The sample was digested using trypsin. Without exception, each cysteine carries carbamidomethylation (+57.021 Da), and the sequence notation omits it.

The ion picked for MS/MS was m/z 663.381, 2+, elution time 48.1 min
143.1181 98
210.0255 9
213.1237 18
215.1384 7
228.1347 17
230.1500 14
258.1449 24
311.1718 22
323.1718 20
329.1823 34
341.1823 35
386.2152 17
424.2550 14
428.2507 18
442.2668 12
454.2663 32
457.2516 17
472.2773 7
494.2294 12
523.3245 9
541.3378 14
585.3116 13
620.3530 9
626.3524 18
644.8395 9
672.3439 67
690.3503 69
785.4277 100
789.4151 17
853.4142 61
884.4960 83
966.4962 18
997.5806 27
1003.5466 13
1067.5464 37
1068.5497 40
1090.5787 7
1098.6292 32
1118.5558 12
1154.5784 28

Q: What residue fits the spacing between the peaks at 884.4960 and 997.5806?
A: Subtraction gives 113.0846, which matches the residue mass of leucine or isoleucine (L/I) (113.0841).

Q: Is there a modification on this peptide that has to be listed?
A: None to report.

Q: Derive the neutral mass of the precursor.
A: M = (m/z − 1.00728) × 2 = 1324.747 Da.

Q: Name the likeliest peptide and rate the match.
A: INTLVISQAPNR (99%)

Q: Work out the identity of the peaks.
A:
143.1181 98 ?
210.0255 9 ?
213.1237 18 ?
215.1384 7 int. TL
228.1347 17 b2
230.1500 14 ?
258.1449 24 ?
311.1718 22 b3-H2O
323.1718 20 ?
329.1823 34 b3
341.1823 35 ?
386.2152 17 y3
424.2550 14 b4-H2O
428.2507 18 int. NTLV
442.2668 12 b4
454.2663 32 ?
457.2516 17 y4
472.2773 7 ?
494.2294 12 ?
523.3245 9 b5-H2O
541.3378 14 b5
585.3116 13 y5
620.3530 9 ?
626.3524 18 ?
644.8395 9 ?
672.3439 67 y6
690.3503 69 ?
785.4277 100 y7
789.4151 17 ?
853.4142 61 ?
884.4960 83 y8
966.4962 18 ?
997.5806 27 y9
1003.5466 13 ?
1067.5464 37 ?
1068.5497 40 ?
1090.5787 7 ?
1098.6292 32 y10
1118.5558 12 ?
1154.5784 28 ?